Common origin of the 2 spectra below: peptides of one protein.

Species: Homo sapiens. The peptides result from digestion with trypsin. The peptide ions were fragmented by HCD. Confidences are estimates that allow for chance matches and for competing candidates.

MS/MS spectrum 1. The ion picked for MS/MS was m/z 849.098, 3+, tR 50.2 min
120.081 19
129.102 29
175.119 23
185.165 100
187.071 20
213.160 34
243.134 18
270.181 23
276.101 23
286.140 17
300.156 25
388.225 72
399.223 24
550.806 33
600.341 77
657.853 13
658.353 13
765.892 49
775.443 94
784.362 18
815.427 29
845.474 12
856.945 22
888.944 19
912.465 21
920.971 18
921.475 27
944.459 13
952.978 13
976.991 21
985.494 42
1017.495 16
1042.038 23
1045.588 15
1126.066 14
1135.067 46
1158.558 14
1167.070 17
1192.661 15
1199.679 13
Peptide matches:
#1 IVGELEQM(ox)VSEDVPLDHRVHAR - 99%
Peak labels: 175.119 y1 | 775.443 y6 | 388.225 y6++ | 550.806 y9++ | 1199.679 y10 | 600.341 y10++ | 657.853 y11++ | 765.892 y13++ | 815.427 y14++ | 888.944 y15++ | 952.978 y16++ | 1017.495 y17++ | 1167.070 y20++ | 213.160 b2 | 270.181 b3 | 399.223 b4 | 856.945 y15-CH4SO++ | 920.971 y16-CH4SO++ | 944.459 y16-NH3++ | 985.494 y17-CH4SO++ | 1135.067 y20-CH4SO++ | 1158.558 y20-NH3++ | 185.165 a2 | 187.071 internal GE | 243.134 internal EL | 276.101 internal QM(ox) | 286.140 internal VGE | 300.156 internal GEL | 658.353 y11++ isotope | 921.475 y16-CH4SO++ isotope

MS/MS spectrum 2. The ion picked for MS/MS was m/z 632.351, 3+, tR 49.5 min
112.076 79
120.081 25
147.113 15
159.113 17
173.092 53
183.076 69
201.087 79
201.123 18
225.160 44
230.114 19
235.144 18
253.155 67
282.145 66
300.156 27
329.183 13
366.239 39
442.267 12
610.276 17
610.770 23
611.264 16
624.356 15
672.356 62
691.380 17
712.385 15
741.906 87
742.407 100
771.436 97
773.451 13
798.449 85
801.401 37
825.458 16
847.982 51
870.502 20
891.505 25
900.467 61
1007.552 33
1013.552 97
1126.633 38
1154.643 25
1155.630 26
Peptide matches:
#1 (ac)-ASVITQVFHVPLEERK - 99%
Peak labels: 147.113 y1 | 771.436 y6 | 870.502 y7 | 1007.552 y8 | 1154.643 y9 | 691.380 y11++ | 741.906 y12++ | 798.449 y13++ | 847.982 y14++ | 891.505 y15++ | 201.087 b2 | 300.156 b3 | 329.183 y5-NH3++ | 183.076 b2-H2O | 282.145 b3-H2O | 173.092 a2 | 230.114 internal TQ | 442.267 internal VITQ | 120.081 imm. F | 742.407 y12++ isotope

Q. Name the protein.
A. Vigilin (HDLBP, Q00341).

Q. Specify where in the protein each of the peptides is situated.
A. ASVITQVFHVPLEERK (73-88), IVGELEQMVSEDVPLDHRVHAR (1120-1141).

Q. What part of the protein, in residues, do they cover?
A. The peptides include 38 of the 1268 residues of the protein (3%).